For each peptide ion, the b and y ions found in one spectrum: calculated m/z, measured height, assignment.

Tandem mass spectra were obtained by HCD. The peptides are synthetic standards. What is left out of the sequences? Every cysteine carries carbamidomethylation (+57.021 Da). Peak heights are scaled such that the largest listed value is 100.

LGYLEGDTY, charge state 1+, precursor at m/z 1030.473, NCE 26
- 171.113 1 b2
- 182.081 2 y1
- 283.129 11 y2
- 334.176 100 b3
- 398.156 2 y3
- 447.260 31 b4
- 455.177 3 y4
- 576.303 62 b5
- 584.220 53 y5
- 633.324 20 b6
- 697.304 36 y6
- 748.351 65 b7
- 849.399 43 b8
- 860.367 14 y7
- 917.389 3 y8

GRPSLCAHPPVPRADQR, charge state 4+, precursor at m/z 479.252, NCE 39
- 175.119 26 y1
- 214.130 6 b2
- 256.153 2 b5²⁺
- 303.178 100 y2
- 313.510 1 y8³⁺
- 323.175 1 y5²⁺
- 336.168 5 b6²⁺
- 345.861 4 y9³⁺
- 371.701 7 y6²⁺
- 398.215 5 b4
- 415.227 3 y11³⁺
- 418.204 2 y3
- 421.236 2 y7²⁺
- 440.216 16 b8²⁺
- 469.762 41 y8²⁺
- 488.743 3 b9²⁺
- 489.242 6 y4
- 506.265 1 y13³⁺
- 511.299 12 b5
- 518.288 73 y9²⁺
- 537.944 2 b15³⁺
- 586.803 4 b11²⁺
- 586.818 4 y10²⁺
- 622.336 3 y11²⁺
- 671.329 16 b6
- 702.352 3 y12²⁺
- 742.366 35 b7
- 802.410 2 y14²⁺
- 870.442 1 b16²⁺
- 879.425 11 b8
- 938.517 2 y8
- 1035.569 2 y9

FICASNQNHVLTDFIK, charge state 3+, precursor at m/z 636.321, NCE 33
- 147.113 46 y1
- 260.197 20 y2
- 261.160 34 b2
- 407.265 24 y3
- 421.190 10 b3
- 522.292 10 y4
- 607.830 4 y10²⁺
- 623.340 16 y5
- 664.852 11 y11²⁺
- 708.367 34 y12²⁺
- 736.424 24 y6
- 743.886 33 y13²⁺
- 823.901 100 y14²⁺
- 835.492 15 y7
- 880.443 8 y15²⁺
- 972.551 11 y8
- 1086.594 13 y9
- 1214.653 3 y10
- 1328.696 3 y11
- 1415.728 4 y12

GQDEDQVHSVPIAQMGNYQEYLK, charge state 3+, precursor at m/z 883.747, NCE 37
- 147.113 100 y1
- 186.087 74 b2
- 260.197 78 y2
- 301.114 26 b3
- 423.260 61 y3
- 548.239 12 b10²⁺
- 552.303 59 y4
- 680.361 38 y5
- 843.425 37 y6
- 909.370 46 b8
- 939.464 17 y16²⁺
- 957.468 33 y7
- 996.402 65 b9
- 1014.489 97 y8
- 1049.468 31 b19²⁺
- 1095.470 68 b10
- 1145.530 63 y9
- 1232.576 14 y21²⁺
- 1344.625 33 y11
- 1376.644 16 b13

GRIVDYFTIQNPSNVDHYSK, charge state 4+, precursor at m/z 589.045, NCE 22
- 147.113 2 y1
- 234.145 3 y2
- 349.502 3 y9³⁺
- 352.690 7 b6²⁺
- 387.516 2 y10³⁺
- 397.208 2 y3
- 426.224 16 b7²⁺
- 426.282 2 b4
- 430.202 7 y11³⁺
- 467.897 13 y12³⁺
- 475.222 1 y8²⁺
- 476.748 25 b8²⁺
- 501.579 17 y13³⁺
- 523.749 44 y9²⁺
- 533.290 6 b9²⁺
- 534.267 5 y4
- 541.309 21 b5
- 550.602 14 y14³⁺
- 580.770 67 y10²⁺
- 597.319 4 b10²⁺
- 644.799 81 y11²⁺
- 649.294 6 y5
- 654.341 4 b11²⁺
- 701.341 53 y12²⁺
- 704.373 63 b6
- 748.362 4 y6
- 751.865 100 y13²⁺
- 825.400 12 y14²⁺
- 851.441 27 b7
- 862.405 4 y7
- 949.437 2 y8
- 952.489 21 b8
- 1046.490 10 y9
- 1065.573 5 b9
- 1160.533 4 y10

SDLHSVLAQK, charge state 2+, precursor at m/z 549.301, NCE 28
- 147.113 29 y1
- 203.066 9 b2
- 275.171 13 y2
- 316.150 3 b3
- 346.208 22 y3
- 376.701 1 b7²⁺
- 391.730 76 y7²⁺
- 412.219 3 b8²⁺
- 448.272 100 y8²⁺
- 453.209 33 b4
- 459.293 13 y4
- 476.248 3 b9²⁺
- 505.785 11 y9²⁺
- 558.361 14 y5
- 639.310 17 b6
- 645.393 78 y6
- 752.394 27 b7
- 782.452 35 y7
- 823.431 27 b8
- 895.536 4 y8
- 951.489 15 b9

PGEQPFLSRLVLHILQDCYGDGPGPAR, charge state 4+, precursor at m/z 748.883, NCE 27
- 155.081 21 b2
- 175.119 30 y1
- 249.145 18 y5²⁺
- 277.656 11 y6²⁺
- 284.124 19 b3
- 343.209 13 y3
- 400.230 12 y4
- 412.183 29 b4
- 492.277 41 b13³⁺
- 497.283 46 y5
- 529.972 34 b14³⁺
- 554.305 95 y6
- 567.666 33 b15³⁺
- 610.353 59 b16³⁺
- 646.770 22 y12²⁺
- 648.695 58 b17³⁺
- 669.331 29 y7
- 702.038 35 b18³⁺
- 713.037 18 y19³⁺
- 726.353 100 y8
- 737.912 86 b13²⁺
- 756.393 27 b19³⁺
- 775.400 26 b20³⁺
- 794.454 50 b14²⁺
- 813.742 51 b21³⁺
- 832.750 19 b22³⁺
- 850.996 34 b15²⁺
- 889.416 55 y9
- 1052.554 23 b18²⁺
- 1164.474 25 y11
- 1292.532 22 y12

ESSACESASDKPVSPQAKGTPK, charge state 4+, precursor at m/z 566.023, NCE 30
- 147.113 3 y1
- 217.082 11 b2
- 244.166 8 y2
- 370.549 4 y11³⁺
- 413.743 25 y8²⁺
- 457.259 10 y9²⁺
- 480.600 7 y14³⁺
- 504.279 8 y15³⁺
- 530.330 3 y5
- 533.290 37 y16³⁺
- 535.182 3 b5
- 555.319 23 y11²⁺
- 576.304 54 y17³⁺
- 601.367 5 y6
- 619.367 6 y12²⁺
- 629.647 100 y18³⁺
- 653.326 22 y19³⁺
- 676.880 4 y13²⁺
- 682.337 14 y20³⁺
- 711.348 4 y21³⁺
- 720.396 17 y14²⁺
- 755.915 16 y15²⁺
- 799.431 36 y16²⁺
- 826.478 10 y8
- 863.952 18 y17²⁺
- 913.510 5 y9
- 943.967 6 y18²⁺
- 1109.631 5 y11

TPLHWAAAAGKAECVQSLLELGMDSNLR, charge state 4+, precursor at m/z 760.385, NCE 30
- 175.119 10 y1
- 199.108 2 b2
- 288.203 3 y2
- 368.176 2 y6²⁺
- 402.246 4 y3
- 424.724 2 b8²⁺
- 449.251 5 b4
- 453.229 3 y8²⁺
- 460.243 3 b9²⁺
- 489.278 23 y4
- 521.929 2 b15³⁺
- 564.616 4 b16³⁺
- 593.626 10 b17³⁺
- 604.305 28 y5
- 635.330 5 b5
- 652.841 6 b13²⁺
- 674.350 1 y12²⁺
- 688.347 2 y18³⁺
- 706.367 7 b6
- 707.354 3 y19³⁺
- 732.856 11 b14²⁺
- 735.345 26 y6
- 777.404 9 b7
- 778.391 4 y22³⁺
- 782.390 20 b15²⁺
- 792.367 100 y7
- 846.420 12 b16²⁺
- 848.441 10 b8
- 867.929 2 y15²⁺
- 889.936 16 b17²⁺
- 905.451 31 y8
- 919.478 10 b9
- 946.478 19 b18²⁺
- 947.478 10 y26³⁺
- 955.474 1 b27³⁺
- 976.500 4 b10
- 1003.020 8 b19²⁺
- 1034.494 22 y9
- 1060.527 1 y19²⁺
- 1067.541 11 b20²⁺
- 1104.595 2 b11
- 1147.578 10 y10
- 1304.675 2 b13
- 1347.694 2 y12
- 1563.774 1 b15

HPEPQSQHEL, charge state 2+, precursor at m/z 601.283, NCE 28
- 235.119 50 b2
- 261.145 3 y2
- 364.162 14 b3
- 398.203 26 y3
- 402.685 4 b7²⁺
- 419.706 16 y7²⁺
- 471.215 49 b8²⁺
- 526.262 3 y4
- 532.754 69 y9²⁺
- 535.736 100 b9²⁺
- 589.273 4 b5
- 613.294 9 y5
- 676.305 4 b6
- 804.363 38 b7
- 838.405 62 y7
- 941.422 12 b8
- 967.448 19 y8
- 1064.501 44 y9

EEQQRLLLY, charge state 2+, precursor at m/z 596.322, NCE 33
- 182.081 67 y1
- 259.092 8 b2
- 295.165 47 y2
- 336.159 8 b5²⁺
- 387.151 2 b3
- 392.701 16 b6²⁺
- 449.243 4 b7²⁺
- 505.785 1 b8²⁺
- 515.210 1 b4
- 671.311 29 b5
- 677.434 14 y5
- 784.395 50 b6
- 805.493 23 y6
- 897.479 100 b7
- 933.552 30 y7
- 1010.563 28 b8
- 1062.594 2 y8